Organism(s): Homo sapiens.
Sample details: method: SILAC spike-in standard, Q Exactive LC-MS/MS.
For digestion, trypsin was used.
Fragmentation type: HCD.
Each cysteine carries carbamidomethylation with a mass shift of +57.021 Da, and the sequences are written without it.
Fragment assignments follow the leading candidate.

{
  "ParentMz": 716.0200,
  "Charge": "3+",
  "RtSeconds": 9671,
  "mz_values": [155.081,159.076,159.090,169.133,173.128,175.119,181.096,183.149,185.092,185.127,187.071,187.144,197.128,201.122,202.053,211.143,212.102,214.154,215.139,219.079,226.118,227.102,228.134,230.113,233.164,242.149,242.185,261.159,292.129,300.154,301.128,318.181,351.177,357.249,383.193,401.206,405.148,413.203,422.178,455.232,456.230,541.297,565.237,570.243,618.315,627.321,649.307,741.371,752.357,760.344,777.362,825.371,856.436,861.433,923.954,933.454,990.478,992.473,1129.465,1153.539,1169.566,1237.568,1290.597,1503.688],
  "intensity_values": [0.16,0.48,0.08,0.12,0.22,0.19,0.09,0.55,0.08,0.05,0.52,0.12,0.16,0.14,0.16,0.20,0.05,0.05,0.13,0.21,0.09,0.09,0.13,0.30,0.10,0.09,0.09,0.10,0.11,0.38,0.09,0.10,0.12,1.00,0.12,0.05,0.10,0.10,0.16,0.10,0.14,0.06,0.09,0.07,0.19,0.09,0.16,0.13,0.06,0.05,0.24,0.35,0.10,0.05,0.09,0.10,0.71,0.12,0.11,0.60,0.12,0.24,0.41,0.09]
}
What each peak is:
175.119: y1 +R
422.178: y3 +CS
649.307: y5 +NL
777.362: y6 +Q
933.454: y8 +GV
990.478: y9 +G
1153.539: y10 +Y
1290.597: y11 +H
1503.688: y13 +NV
752.357: y13²⁺
923.954: y16²⁺ +TQ[+0.9840]I
187.071: b2 +DA
300.154: b3 +L
401.206: b4 +T
856.436: b8
405.148: y3-NH3
760.344: y6-NH3
383.193: b4-H2O
159.076: a2
351.177: internal NVH
Suggested sequence: DALTQ[+0.9840]INVHYGGVQNLCSR
Match confidence: 55%
Next best: DALTQINVHYGGVQNLCSR with an M+1 precursor, 30%
From protein: Plasma membrane calcium-transporting ATPase 4 (ATP2B4, P23634); Species: Homo sapiens; Precursor neutral mass: 2145.038 Da